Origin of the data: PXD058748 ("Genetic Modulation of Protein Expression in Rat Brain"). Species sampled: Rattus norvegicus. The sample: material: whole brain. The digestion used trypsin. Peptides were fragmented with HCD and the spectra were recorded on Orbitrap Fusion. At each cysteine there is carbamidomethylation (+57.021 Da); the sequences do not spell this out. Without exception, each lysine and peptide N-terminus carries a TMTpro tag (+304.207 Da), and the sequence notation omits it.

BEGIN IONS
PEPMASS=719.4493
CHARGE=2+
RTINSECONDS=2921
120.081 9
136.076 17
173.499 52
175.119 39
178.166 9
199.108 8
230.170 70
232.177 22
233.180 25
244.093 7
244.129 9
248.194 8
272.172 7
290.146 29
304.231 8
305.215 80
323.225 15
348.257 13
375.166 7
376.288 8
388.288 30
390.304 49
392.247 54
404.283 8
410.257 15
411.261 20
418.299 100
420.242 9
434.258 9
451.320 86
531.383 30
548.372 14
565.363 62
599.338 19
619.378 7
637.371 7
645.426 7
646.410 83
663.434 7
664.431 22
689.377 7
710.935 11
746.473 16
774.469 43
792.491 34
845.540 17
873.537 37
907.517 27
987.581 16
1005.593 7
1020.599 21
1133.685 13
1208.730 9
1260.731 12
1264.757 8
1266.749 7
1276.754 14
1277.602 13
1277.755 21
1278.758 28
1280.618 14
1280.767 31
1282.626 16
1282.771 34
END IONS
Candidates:
1) LLDQVNK (near certain, 99%)
Explained intensity: 48%
Protein: Glypican 5 (Gpc5, A0ABK0LRH5)
Organism: Rattus norvegicus
Peak labels: 244.093 DQ internal, 305.215 intact tag, 390.304 a1, 418.299 b1, 451.320 y1, 531.383 b2, 565.363 y2, 646.410 b3, 664.431 y3, 710.935 precursor-NH3 2+, 746.473 a4, 774.469 b4, 792.491 y4, 845.540 a5, 873.537 b5, 907.517 y5, 987.581 b6, 1020.599 y6